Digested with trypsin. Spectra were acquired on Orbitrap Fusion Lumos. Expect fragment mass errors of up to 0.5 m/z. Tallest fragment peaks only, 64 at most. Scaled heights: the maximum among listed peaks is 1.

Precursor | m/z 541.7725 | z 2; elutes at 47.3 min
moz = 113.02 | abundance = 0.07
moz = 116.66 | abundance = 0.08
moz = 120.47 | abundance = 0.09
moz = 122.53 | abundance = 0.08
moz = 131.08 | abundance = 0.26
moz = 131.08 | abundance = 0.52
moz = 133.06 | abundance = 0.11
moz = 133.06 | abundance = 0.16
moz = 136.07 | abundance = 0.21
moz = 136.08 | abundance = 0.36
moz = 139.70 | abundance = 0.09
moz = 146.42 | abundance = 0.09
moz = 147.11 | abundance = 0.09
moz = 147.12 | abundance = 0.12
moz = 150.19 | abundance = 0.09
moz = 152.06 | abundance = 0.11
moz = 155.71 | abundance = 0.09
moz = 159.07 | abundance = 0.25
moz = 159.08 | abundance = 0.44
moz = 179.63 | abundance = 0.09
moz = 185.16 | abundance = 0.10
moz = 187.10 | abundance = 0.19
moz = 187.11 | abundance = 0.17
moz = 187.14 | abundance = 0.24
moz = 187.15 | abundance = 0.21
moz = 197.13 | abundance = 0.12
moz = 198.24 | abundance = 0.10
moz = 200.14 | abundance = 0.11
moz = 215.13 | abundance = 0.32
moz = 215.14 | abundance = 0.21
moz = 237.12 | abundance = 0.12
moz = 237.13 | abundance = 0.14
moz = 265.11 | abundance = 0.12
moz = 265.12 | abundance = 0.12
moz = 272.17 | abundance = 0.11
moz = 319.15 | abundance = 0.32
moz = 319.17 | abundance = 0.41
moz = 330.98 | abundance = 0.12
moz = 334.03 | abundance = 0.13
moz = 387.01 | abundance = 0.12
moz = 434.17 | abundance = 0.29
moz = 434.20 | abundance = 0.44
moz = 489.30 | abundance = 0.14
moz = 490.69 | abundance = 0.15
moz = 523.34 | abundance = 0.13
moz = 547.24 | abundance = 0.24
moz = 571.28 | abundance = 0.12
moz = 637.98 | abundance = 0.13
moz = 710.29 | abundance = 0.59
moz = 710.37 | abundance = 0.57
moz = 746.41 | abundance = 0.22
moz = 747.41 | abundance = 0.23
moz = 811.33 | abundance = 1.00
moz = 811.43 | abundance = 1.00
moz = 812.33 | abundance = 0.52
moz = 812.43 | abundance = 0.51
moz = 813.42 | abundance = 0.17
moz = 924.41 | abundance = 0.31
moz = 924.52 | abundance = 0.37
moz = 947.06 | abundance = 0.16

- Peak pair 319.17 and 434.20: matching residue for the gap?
  For a gap of 115.03, the match is aspartate (D), with residue mass 115.03.

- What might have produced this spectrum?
  SAITYIDGDK (firm, 99%)

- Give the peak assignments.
  147.12 y1, 319.17 y3, 434.20 y4, 547.24 y5, 710.29 y6, 811.43 y7, 924.52 y8, 159.08 b2, 272.17 b3, 746.41 b7-H2O, 131.08 a2, 136.08 immonium Y, 812.33 y7 13C

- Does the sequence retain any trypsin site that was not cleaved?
  None were missed.

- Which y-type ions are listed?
  y1, y3, y4, y5, y6, y7 and y8.

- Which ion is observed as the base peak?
  The ion y7 accounts for m/z 811.43: the last 7 residues (TYIDGDK), charge 1+.

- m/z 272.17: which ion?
  The signal at m/z 272.17 corresponds to b3, namely the first 3 residues (SAI), charge 1+.